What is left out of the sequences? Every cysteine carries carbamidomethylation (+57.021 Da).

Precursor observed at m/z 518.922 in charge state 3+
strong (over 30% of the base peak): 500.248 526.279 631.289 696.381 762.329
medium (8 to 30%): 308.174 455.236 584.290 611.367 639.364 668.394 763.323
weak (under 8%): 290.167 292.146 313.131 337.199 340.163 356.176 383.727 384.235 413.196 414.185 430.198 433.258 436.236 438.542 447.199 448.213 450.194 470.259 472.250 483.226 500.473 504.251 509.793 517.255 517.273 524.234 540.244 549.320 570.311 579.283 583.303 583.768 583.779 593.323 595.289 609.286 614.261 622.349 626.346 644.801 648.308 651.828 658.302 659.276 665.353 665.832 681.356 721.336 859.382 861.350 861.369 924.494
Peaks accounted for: no assignments
First choice: unknown

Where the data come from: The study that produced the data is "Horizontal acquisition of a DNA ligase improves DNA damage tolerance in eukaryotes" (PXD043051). Sample: Adineta vaga. Sample conditions: material: whole animal soluble protein extract. Proteolysis: trypsin. Instrument: timsTOF Pro.